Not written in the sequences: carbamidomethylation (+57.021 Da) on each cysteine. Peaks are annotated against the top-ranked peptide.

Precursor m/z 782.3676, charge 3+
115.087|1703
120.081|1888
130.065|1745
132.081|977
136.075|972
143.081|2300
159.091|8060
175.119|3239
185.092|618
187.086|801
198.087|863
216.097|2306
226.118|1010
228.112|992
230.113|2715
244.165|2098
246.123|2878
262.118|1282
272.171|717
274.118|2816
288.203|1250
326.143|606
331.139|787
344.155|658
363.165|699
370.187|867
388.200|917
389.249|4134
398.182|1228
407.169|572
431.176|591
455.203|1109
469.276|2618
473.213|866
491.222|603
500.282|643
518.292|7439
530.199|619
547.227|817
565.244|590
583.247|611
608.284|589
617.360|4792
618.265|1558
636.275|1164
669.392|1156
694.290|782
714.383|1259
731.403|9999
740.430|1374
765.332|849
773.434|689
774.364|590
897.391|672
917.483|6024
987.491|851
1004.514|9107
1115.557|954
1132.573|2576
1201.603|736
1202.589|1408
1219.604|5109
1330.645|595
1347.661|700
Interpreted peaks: 175.12 is y1 +R | 288.20 is y2 +L | 389.25 is y3 +T | 518.29 is y4 +E | 617.36 is y5 +V | 731.40 is y6 +N | 917.48 is y7 +W | 1004.51 is y8 +S | 1132.57 is y9 +Q | 1219.60 is y10 +S | 1347.66 is y11 +Q | 143.08 is b2 +AA | 230.11 is b3 +S | 473.21 is b5 +WG | 636.28 is b6 +Y | 897.39 is b8 +FN | 500.28 is y4-H2O | 714.38 is y6-NH3 | 987.49 is y8-NH3 | 1201.60 is y10-H2O | 1330.65 is y11-NH3 | 398.18 is b4-H2O | 455.20 is b5-H2O | 618.27 is b6-H2O | 765.33 is b7-H2O | 115.09 is a2 | 608.28 is a6 | 198.09 is int(NT-H2O) | 216.10 is int(NT) | 246.12 is int(SW-CO) | 262.12 is int(FN) | 274.12 is int(SW) | 326.14 is int(NTQ-H2O) | 331.14 is int(SWG) | 344.16 is int(NTQ) | 363.17 is int(FNT) | 407.17 is int(WGY) | 491.22 is int(FNTQ) | 120.08 is imm(F) | 136.08 is imm(Y) | 159.09 is imm(W)
Match: AASWGYFNTQSQSWNVETLR
Est. probability: 99%
Modified residues: none
Calculated mass: 2344.0873 Da
Source protein: Sedoheptulokinase (SHPK, Q9UHJ6)
Observed mass: 2344.081 Da

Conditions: Organism: Homo sapiens. Fragmentation: HCD.